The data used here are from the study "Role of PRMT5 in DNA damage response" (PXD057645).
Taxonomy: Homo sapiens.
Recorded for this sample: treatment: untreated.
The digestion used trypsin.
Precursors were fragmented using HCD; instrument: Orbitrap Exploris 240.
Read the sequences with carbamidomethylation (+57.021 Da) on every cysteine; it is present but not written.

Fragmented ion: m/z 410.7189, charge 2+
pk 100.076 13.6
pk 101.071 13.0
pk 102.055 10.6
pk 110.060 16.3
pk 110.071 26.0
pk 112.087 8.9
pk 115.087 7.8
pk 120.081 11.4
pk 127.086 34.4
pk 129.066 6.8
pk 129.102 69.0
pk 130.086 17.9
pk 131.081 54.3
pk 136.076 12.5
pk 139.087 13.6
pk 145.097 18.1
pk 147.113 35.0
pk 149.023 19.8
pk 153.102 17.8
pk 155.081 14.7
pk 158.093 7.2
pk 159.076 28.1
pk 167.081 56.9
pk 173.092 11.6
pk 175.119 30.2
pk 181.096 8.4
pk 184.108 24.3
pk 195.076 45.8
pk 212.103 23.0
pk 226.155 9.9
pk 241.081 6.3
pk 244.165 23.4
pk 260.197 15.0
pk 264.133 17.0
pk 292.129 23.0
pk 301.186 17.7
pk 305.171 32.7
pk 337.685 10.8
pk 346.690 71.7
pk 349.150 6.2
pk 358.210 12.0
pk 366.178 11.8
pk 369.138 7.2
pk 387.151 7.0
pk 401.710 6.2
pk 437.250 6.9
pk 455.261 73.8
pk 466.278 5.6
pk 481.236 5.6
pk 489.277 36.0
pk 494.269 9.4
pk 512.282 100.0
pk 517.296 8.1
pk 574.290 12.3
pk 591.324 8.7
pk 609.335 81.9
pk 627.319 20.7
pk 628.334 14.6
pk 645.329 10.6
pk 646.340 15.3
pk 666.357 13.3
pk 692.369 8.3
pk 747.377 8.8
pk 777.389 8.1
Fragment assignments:
  101.071 Q immonium
  127.086 a1
  129.102 y1-H2O
  130.086 y1-NH3
  147.113 y1
  155.081 b1
  184.108 a2
  195.076 b2-NH3
  212.103 b2
  226.155 y2-H2O
  244.165 y2
  292.129 b3-NH3
  301.186 y3
  305.171 y7²⁺
  349.150 b4-NH3
  358.210 y4
  366.178 b4
  401.710 precursor-H2O²⁺
  455.261 y5
  512.282 y6
  609.335 y7
  666.357 y8
Top candidate: (+26.02)-QGPGPGGPK
Reliability: probable, 85%
Calculated monoisotopic mass: 819.4239 Da | Precursor mass error: -0.8 ppm | From protein: Splicing factor, proline- and glutamine-rich (SFPQ, P23246) | Precursor neutral mass: 819.423 Da